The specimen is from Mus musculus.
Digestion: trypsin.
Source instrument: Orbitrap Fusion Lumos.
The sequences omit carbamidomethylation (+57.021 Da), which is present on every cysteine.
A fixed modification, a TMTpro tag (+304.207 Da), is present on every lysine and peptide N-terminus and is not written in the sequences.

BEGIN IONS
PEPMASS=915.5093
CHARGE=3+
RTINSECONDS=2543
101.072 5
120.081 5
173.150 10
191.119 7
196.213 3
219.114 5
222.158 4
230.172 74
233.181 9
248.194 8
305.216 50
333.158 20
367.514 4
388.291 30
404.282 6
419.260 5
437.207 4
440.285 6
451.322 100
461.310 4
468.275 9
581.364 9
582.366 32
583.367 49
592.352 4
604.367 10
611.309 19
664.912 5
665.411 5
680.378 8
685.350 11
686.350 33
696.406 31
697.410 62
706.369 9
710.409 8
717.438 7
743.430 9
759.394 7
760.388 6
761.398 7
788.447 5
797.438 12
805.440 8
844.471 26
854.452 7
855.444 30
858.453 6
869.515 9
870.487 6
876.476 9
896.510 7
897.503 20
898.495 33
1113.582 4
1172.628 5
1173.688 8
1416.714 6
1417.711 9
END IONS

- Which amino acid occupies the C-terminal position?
  Lysine, K.

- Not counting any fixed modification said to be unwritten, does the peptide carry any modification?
  No.

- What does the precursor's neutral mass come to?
  Neutral mass = 3 × (m/z − 1.00728) = 2743.506 Da.

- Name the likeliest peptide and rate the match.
  YLESVKPFANEDEYK (confident)

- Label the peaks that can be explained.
  451.322 [y1] | 305.216 [tag ion] | 333.158 [FAN internal] | 797.438 [b4] | 468.275 [b1] | 743.430 [y3] | 581.364 [b2] | 1417.711 [y9 M+1] | 710.409 [b3] | 896.510 [b5] | 440.285 [a1] | 858.453 [y4] | 1416.714 [y9] | 665.411 [b6^2+ M+1] | 120.081 [F immonium] | 664.912 [b6^2+]

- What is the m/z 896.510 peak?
  m/z 896.510 represents b5, namely the first 5 residues (YLESV), charge 1+.

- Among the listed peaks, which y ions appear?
  y1, y3, y4 and y9.